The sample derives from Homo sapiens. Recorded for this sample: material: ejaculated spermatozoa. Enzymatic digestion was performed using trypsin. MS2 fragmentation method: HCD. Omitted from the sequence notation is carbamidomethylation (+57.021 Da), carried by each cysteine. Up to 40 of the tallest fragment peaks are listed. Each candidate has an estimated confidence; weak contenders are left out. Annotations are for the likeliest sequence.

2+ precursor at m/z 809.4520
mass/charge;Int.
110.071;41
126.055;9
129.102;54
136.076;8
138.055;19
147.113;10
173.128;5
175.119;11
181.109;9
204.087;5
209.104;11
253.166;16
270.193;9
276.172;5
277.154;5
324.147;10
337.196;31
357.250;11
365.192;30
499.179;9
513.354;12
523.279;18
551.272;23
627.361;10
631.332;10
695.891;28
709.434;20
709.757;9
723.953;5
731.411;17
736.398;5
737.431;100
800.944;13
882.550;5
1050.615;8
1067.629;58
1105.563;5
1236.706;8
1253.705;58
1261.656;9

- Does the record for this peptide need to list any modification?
  No, nothing to report.

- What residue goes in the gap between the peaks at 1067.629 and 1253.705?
  The gap is 186.076, which matches tryptophan (W), residue mass 186.079.

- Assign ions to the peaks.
  1253.705	y(10)
1067.629	y(9)
129.102	a(2)
110.071	Imm-H
337.196	a(4)
365.192	b(4)
695.891	y(11)^2
551.272	b(5)
523.279	a(5)
731.411	y(12)^2
800.944	precursor-NH3^2
513.354	y(4)
209.104	int(AH)
357.250	y(3)
627.361	y(10)^2
631.332	b(11)^2
324.147	int(HW)
147.113	y(1)
181.109	int(AH-CO)
1261.656	b(11)
270.193	int(IR)
1236.706	y(10)-NH3
1050.615	y(9)-NH3
736.398	b(13)^2
882.550	y(7)
1105.563	b(10)

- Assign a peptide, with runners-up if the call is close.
  GVAHWGQQQIRPIK
Estimated confidence: very high, 99%

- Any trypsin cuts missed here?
  It has none.

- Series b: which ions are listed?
  b4, b5, b10, b11 and b13.

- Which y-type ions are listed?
  y1, y3, y4, y7, y9, y10, y11 and y12.